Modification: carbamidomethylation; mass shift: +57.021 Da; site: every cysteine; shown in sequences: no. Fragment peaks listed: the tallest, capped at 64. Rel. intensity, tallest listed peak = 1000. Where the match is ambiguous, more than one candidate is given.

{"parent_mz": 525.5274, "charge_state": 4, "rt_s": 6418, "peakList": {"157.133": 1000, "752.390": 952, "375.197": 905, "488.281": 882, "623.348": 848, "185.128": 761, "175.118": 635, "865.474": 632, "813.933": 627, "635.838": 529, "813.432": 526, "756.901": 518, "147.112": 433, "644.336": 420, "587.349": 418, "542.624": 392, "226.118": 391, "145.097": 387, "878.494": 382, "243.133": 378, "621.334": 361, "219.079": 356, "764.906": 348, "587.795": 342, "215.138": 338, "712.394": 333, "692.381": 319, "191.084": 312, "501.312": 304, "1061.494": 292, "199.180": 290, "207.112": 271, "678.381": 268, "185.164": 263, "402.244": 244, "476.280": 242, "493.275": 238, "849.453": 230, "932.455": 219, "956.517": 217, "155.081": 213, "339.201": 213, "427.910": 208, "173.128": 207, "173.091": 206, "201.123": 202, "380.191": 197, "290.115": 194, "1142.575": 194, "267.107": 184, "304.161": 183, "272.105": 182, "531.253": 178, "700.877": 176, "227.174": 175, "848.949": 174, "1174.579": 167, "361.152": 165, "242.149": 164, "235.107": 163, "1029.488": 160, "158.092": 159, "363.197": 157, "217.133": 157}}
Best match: IASMAPGALLLEAHREYEK (confidence 0.99)
Modified residues: none; Intensity explained: 34%; Bonds covered: 10 of 18; Protein: Vacuolar protein sorting-associated protein 16 homolog (VPS16, A0A671YX13); Taxon: Sparus aurata; Precursor neutral mass: 2098.080 Da
Ions assigned: {"a2": 157.133, "b2": 185.128, "y14(2+) M+1": 813.933, "y14(2+)": 813.432, "y1": 147.112, "y10(2+)": 644.336, "y14(3+)": 542.624, "internal APG": 226.118, "y13(2+)": 764.906, "y9(2+)": 587.795, "y8": 1061.494, "y15(2+) M+1": 849.453, "y7": 932.455, "internal PGAL": 339.201, "internal ASM": 290.115, "internal ASM-H2O": 272.105, "y8(2+)": 531.253, "y11(2+)": 700.877, "y15(2+)": 848.949, "y9": 1174.579, "internal ASMA": 361.152, "internal GAL": 242.149}
Likely co-fragmented peptide: HELLQPFSVLHEK (3+, m/z 526.29): b2 267.107, b3 380.191, b4 493.275, b5 621.334, y6 712.394, y8 956.517

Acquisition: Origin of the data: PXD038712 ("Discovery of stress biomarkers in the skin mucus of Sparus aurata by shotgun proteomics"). Sampled organism(s): Sparus aurata. Sample details: material: skin mucus; treatment: hypoxia. Digestion was done with trypsin. Measured on Q Exactive.